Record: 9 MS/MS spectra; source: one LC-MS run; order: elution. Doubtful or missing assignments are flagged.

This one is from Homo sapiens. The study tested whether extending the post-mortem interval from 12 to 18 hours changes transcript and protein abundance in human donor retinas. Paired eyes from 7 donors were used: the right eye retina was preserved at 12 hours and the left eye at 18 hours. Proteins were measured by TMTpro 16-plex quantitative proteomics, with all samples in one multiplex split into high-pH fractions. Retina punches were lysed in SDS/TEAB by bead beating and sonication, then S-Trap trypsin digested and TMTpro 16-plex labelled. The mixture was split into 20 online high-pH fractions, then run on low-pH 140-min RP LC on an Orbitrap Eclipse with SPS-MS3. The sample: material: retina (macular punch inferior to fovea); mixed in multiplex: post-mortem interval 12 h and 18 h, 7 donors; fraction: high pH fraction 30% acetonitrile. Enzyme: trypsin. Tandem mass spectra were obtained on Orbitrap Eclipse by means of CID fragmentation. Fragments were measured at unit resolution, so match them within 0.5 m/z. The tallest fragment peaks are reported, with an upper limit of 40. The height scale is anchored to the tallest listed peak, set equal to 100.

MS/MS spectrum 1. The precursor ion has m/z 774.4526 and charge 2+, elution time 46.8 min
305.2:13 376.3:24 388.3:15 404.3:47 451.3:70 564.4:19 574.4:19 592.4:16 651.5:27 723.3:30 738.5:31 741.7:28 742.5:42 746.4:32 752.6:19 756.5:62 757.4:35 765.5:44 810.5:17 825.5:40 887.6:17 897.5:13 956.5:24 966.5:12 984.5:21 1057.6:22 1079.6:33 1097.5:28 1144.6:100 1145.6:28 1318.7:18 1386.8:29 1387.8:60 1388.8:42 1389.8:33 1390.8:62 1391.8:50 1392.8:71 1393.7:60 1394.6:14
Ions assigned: 451.3 is y1 +K[+304.2071], 651.5 is y3 +SI, 738.5 is y4 +S, 825.5 is y5 +S, 956.5 is y6 +M, 1057.6 is y7 +T, 1144.6 is y8 +S, 404.3 is b1 +[+304.2071]-V, 592.4 is b3 +ST, 723.3 is b4 +M, 810.5 is b5 +S, 897.5 is b6 +S, 984.5 is b7 +S, 1097.5 is b8 +I, 574.4 is b3-18, 966.5 is b7-18, 1079.6 is b8-18, 376.3 is a1, 564.4 is y2 or a3, 765.5 is precursor-18^2, 1145.6 is y8+i
Best hit: [+304.2071]-VSTMSSSIK[+304.2071]
Estimated probability: 0.99
Monoisotopic mass: 1546.8886 Da; Explained intensity: 49%

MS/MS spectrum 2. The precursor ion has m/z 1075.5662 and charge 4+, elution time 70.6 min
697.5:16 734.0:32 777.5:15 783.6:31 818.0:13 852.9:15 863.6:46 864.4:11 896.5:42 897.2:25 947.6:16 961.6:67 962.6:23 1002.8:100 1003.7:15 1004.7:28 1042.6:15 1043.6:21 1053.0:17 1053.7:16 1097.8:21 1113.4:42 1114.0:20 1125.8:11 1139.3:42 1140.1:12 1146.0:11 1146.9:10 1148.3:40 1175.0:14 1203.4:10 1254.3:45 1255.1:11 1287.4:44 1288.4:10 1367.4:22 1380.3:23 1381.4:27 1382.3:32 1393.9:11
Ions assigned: 777.5 is y5, 961.6 is y7 +PS, 1393.9 is y8 +K[+304.2071], 697.5 is y8^2, 1002.8 is y14^2, 1203.4 is y17^2 +NWT, 1287.4 is y19^2 +PA, 1367.4 is y20^2 +C[+57.0215], 1042.6 is b6, 734.0 is b10^2, 783.6 is b11^2 +V, 863.6 is b12^2 +C[+57.0215], 947.6 is b14^2 +PA, 1004.7 is b15^2 +N, 1097.8 is b16^2 +W, 1148.3 is b17^2 +T, 1254.3 is b19^2 +PD, 1113.4 is b24^3, 896.5 is y12^2 or b5-17, 1146.0 is y16^2 or b25^3, 962.6 is y7+i
Best hit: [+304.2071]-AFQYVETHGEVC[+57.0215]PANWTPDSPTIK[+304.2071]PSPAASK[+304.2071] via the M+1 peak
Estimated probability: 0.90
Monoisotopic mass: 4297.2299 Da; Explained intensity: 66%

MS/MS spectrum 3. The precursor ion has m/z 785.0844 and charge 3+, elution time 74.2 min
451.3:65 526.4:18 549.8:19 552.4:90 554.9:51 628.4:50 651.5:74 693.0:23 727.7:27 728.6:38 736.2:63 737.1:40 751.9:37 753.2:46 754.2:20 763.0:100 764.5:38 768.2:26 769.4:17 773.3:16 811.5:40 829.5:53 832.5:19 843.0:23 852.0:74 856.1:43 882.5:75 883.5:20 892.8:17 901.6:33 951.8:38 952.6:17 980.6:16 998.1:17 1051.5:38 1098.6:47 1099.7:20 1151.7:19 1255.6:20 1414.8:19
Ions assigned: 451.3 is y1 +K[+304.2071], 552.4 is y2 +T, 651.5 is y3 +V, 811.5 is y4 +C[+57.0215], 882.5 is y5 +A, 1098.6 is y7 +N[+0.9840]T, 549.8 is y7^2, 751.9 is y11^2, 764.5 is b5, 980.6 is b7 +SE, 1051.5 is b8 +A, 526.4 is b8^2, 554.9 is b9^2 +G, 1255.6 is b10 +F, 628.4 is b10^2, 736.2 is b12^2 +N[+0.9840]T, 901.6 is b15^2 +AC[+57.0215]V, 951.8 is b16^2 +T, 727.7 is b12-18^2, 763.0 is b13-18^2, 843.0 is b14-18^2 or y13-18^2, 852.0 is y13^2 or b14^2, 883.5 is y5+i, 1099.7 is y7+i
Best hit: [+304.2071]-AAFGLSEAGFN[+0.9840]TAC[+57.0215]VTK[+304.2071]
Estimated probability: 0.95
Monoisotopic mass: 2352.2281 Da; Explained intensity: 72%

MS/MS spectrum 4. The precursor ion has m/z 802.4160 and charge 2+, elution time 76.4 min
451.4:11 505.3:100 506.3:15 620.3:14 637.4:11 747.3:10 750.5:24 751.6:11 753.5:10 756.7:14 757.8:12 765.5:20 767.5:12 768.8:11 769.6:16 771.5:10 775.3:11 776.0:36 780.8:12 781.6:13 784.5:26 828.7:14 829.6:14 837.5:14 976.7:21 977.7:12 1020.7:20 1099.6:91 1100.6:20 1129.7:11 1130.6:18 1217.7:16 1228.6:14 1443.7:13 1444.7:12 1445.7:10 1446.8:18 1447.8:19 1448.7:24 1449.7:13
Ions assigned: 505.3 is y4, 620.3 is y5 +N[+0.9840], 1228.6 is y11, 637.4 is b4, 750.5 is b5 +I, 837.5 is b6 +S, 1099.6 is b8 +FN[+0.9840], 506.3 is y4+i, 751.6 is b5+i, 1100.6 is b8+i
Best hit: [+304.2071]-AGGFISFN[+0.9840]GSWR
Estimated probability: 0.99
Monoisotopic mass: 1602.8115 Da; Explained intensity: 41%

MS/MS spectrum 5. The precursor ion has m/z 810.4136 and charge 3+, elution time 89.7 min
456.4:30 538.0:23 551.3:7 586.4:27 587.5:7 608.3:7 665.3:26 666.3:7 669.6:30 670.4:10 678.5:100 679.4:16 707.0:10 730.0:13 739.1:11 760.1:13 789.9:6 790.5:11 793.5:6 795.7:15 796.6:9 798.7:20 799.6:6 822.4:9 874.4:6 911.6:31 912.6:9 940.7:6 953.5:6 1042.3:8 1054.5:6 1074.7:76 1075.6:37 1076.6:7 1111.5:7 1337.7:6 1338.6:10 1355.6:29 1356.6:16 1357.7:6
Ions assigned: 551.3 is y5, 608.3 is y6 +G, 665.3 is y7 +G, 822.4 is y8 +R[+0.9840], 953.5 is y9 +M, 1054.5 is y10 +T, 1111.5 is y11 +G, 1355.6 is y13 +PF, 678.5 is y13^2, 760.1 is y14^2 +Y, 586.4 is b3 +[+304.2071]-APL, 1074.7 is b7, 538.0 is b7^2, 739.1 is b11^2, 1042.3 is b17^2, 1337.7 is y13-18, 1338.6 is y13-17, 669.6 is y13-18^2, 730.0 is b11-18^2, 795.7 is b12-18^2, 456.4 is b6^2 or b2-17, 911.6 is b14^2 or b6, 587.5 is b3+i, 666.3 is y7+i, 1075.6 is b7+i, 1356.6 is y13+i
Best hit: [+304.2071]-APLPDLYPFGTMR[+0.9840]GGGFGDR
Estimated probability: 0.90
Monoisotopic mass: 2428.2170 Da; Explained intensity: 81%

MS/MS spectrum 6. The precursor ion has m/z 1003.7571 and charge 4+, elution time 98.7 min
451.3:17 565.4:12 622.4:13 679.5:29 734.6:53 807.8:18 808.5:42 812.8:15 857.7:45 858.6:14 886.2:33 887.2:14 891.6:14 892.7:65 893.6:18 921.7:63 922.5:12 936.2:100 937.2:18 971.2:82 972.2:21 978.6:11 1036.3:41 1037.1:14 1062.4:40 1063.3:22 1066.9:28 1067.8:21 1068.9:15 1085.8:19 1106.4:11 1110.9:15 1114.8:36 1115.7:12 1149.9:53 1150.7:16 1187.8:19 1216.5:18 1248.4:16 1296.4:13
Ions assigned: 451.3 is y1 +K[+304.2071], 565.4 is y2 +N, 622.4 is y3 +G, 679.5 is y4 +G, 808.5 is y5 +E, 978.6 is y7 +AV, 812.8 is y13^2, 892.7 is y14^2 +C[+57.0215], 936.2 is y15^2 +S, 1036.3 is y17^2 +SL, 1085.8 is y18^2 +V, 1149.9 is y20^2 +GA, 734.6 is b11^2, 857.7 is b13^2 +FV, 886.2 is b14^2 +G, 921.7 is b15^2 +A, 971.2 is b16^2 +V, 1114.8 is b19^2 +SLS, 1062.4 is b18-18^2
Best hit: [+304.2071]-VNYGQSTDINAFVGAVSLSC[+57.0215]SDSGLWAVEGGNK[+304.2071] via the M+1 peak
Estimated probability: 0.75
Not ruled out: something unlisted - 0.25

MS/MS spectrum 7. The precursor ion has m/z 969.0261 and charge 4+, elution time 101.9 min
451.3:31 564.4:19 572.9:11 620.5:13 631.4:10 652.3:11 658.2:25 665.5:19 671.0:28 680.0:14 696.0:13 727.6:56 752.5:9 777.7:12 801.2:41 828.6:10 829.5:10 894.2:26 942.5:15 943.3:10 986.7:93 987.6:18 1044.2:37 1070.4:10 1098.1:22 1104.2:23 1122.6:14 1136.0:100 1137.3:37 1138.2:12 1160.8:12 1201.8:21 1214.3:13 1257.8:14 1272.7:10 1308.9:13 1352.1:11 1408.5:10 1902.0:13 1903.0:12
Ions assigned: 451.3 is y1 +K[+304.2071], 564.4 is y2 +L, 665.5 is y3 +T, 828.6 is y4 +Y, 777.7 is y11^2, 986.7 is y15^2, 658.2 is y15^3, 1044.2 is y16^2 +D, 1137.3 is y17^2 +W, 1201.8 is y18^2 +E, 1308.9 is y20^2 +TL, 631.4 is b3 +[+304.2071]-IVN, 572.9 is b8^2, 680.0 is b10^2 +LT, 894.2 is b13^2 +LEW, 1902.0 is b14 +D, 1160.8 is b18^2, 1352.1 is b22^2, 801.2 is b12^2 or y18^3, 942.5 is b14-18^2 or b6, 1257.8 is b9 or b20-18^2, 1408.5 is b23^2 or y22^2, 1903.0 is b14+i
Best hit: [+304.2071]-IVNPTLDSLTLEWDPPSHPN[+0.9840]GILTEYTLK[+304.2071]
Estimated probability: 0.85
Not ruled out: something unlisted - 0.15
Monoisotopic mass: 3872.0745 Da; Explained intensity: 58%

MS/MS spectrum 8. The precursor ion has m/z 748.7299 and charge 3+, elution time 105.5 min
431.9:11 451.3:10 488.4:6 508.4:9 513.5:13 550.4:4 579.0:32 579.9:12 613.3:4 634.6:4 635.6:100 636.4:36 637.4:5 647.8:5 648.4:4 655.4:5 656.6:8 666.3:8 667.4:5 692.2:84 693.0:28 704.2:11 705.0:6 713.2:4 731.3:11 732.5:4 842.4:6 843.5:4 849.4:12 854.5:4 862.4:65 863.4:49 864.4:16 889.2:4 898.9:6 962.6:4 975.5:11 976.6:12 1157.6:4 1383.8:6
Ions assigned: 666.3 is y6, 862.4 is y8 +PV, 431.9 is y8^2, 975.5 is y9 +L, 488.4 is y9^2, 513.5 is b6^2, 579.0 is b7^2 +M, 635.6 is b8^2 +I, 692.2 is b9^2 +L, 648.4 is y6-18, 731.3 is b4-18 or b10-18^2
Best hit: [+304.2071]-LAMQ[+0.9840]EFMILPVGAESFR
Estimated probability: 0.50
Not ruled out: something unlisted - 0.50

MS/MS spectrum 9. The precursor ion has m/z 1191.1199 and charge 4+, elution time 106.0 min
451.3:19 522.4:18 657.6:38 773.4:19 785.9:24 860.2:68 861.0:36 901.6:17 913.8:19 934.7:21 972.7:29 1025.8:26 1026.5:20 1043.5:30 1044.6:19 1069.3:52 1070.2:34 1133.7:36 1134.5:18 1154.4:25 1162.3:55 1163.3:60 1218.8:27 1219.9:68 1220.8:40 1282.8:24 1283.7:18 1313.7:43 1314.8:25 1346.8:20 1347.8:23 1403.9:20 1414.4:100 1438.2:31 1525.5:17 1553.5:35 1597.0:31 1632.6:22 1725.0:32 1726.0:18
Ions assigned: 451.3 is y1 +K[+304.2071], 522.4 is y2 +A, 860.2 is y12^2, 1069.3 is y16^2, 1133.7 is y17^2 +E, 1162.3 is y18^2 +G, 1218.8 is y19^2 +I, 1282.8 is y20^2 +Q, 1346.8 is y21^2 +Q, 773.4 is b4, 901.6 is b5 +Q, 972.7 is b6 +A, 1043.5 is b7 +A, 1313.7 is b10 +GNV, 657.6 is b10^2, 1163.3 is b20^2, 1219.9 is b21^2 +I, 1154.4 is b20-18^2, 1025.8 is y15^2 or b7-18, 1044.6 is b7+i, 1314.8 is b10+i
Best hit: [+304.2071]-QNLLQAAGNVGQASGELLQQIGESDTDPHFQDALM[+15.9949]QLAK[+304.2071] via the M+1 peak
Estimated probability: 0.85
Not ruled out: something unlisted - 0.15
Monoisotopic mass: 4759.4372 Da; Explained intensity: 56%